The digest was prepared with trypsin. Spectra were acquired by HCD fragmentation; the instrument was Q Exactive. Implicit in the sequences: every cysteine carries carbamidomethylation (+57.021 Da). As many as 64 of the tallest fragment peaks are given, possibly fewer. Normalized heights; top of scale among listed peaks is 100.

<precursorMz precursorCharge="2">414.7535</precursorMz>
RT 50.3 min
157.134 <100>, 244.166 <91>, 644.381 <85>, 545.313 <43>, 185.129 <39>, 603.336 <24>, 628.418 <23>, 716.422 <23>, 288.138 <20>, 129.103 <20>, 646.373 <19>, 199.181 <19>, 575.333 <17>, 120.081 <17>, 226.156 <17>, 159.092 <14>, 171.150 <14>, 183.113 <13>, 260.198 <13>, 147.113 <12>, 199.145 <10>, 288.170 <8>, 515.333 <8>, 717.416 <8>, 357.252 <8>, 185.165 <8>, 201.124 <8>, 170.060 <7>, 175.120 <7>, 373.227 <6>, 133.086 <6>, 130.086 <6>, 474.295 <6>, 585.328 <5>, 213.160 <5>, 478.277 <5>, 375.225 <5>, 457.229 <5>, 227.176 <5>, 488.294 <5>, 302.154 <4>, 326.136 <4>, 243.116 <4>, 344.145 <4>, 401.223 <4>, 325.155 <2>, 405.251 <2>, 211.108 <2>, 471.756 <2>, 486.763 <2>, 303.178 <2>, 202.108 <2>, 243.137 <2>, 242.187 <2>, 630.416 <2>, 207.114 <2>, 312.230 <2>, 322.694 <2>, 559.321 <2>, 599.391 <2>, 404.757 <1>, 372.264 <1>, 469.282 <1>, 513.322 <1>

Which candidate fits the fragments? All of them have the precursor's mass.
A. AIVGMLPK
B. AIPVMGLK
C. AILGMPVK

The answer is A, AIVGMLPK.

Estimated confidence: 0.99
Ion assignments:
y1 147.113
y2 244.166
y3 357.252
y4 488.294
y5 545.313
y6 644.381
y6++ 322.694
b2 185.129
y1-H2O 129.103
y1-NH3 130.086
y2-H2O 226.156
a2 157.134
IV-CO internal 185.165
IV internal 213.160
VGM internal 288.138
GML internal 302.154
IVGM internal 401.223
Probably mixed in: VVLVLAGR [z=2] - y1 175.120, b2 199.145, y3 303.178, b3 312.230, y5 515.333, y6 628.418